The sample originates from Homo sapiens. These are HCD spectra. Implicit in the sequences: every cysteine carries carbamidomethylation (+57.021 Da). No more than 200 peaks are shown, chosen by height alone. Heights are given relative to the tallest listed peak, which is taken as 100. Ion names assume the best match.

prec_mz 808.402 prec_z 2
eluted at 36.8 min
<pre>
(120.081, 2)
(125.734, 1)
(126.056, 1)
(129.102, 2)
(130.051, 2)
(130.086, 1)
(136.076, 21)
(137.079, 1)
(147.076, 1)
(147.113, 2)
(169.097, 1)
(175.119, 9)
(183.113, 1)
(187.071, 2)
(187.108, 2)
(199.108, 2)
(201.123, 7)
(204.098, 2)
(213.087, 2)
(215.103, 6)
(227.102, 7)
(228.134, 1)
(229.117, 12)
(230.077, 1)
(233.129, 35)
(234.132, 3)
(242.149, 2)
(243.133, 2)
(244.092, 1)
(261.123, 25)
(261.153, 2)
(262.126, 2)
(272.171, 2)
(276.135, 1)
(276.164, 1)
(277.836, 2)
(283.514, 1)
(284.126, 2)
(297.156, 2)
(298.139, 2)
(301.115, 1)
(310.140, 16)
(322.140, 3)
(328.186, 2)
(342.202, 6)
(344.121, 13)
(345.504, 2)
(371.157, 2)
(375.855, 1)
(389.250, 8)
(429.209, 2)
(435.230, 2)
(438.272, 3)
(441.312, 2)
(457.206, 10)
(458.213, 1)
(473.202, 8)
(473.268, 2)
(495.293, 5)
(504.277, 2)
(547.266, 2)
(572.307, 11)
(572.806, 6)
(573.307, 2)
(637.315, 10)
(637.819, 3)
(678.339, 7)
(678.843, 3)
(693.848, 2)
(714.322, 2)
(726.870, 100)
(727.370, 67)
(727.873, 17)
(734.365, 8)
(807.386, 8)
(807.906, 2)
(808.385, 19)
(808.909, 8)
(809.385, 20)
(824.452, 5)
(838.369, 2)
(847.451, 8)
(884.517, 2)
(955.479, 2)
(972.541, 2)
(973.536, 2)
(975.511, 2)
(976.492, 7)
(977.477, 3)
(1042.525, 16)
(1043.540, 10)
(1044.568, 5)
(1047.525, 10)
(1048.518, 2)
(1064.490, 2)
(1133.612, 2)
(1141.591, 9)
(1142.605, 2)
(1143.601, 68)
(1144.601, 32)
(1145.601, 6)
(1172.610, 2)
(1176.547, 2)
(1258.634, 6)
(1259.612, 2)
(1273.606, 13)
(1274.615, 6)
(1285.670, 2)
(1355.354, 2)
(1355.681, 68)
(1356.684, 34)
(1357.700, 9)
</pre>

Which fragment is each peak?
175.119 y1; 276.164 y2; 389.250 y3; 504.277 y4; 734.365 y6; 847.451 y7; 975.511 y8; 1143.601 y10; 572.307 y10(2+); 1258.634 y11; 1355.681 y12; 678.339 y12(2+); 726.870 y13(2+); 261.123 b2; 473.202 b4; 233.129 a2; 169.097 internal PA; 201.123 internal DI-CO; 213.087 internal PD; 229.117 internal DI; 242.149 internal QL; 284.126 internal DPA; 297.156 internal PAQ; 310.140 internal PPD; 136.076 Y immonium; 137.079 Y immonium 13C; 234.132 a2 13C; 262.126 b2 13C; 572.806 y10(2+) 13C; 573.307 y10(2+) 13C2; 678.843 y12(2+) 13C; 727.370 y13(2+) 13C; 727.873 y13(2+) 13C2; 1144.601 y10 13C; 1145.601 y10 13C2; 1356.684 y12 13C

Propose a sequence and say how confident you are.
{"YPPDPAQLTEDITR": "99%"}

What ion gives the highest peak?
mz=726.870; ion=y13(2+); description=the last 13 residues (PPDPAQLTEDITR), charge 2+

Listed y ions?
y1, y2, y3, y4, y6, y7, y8, y10, y11, y12 and y13.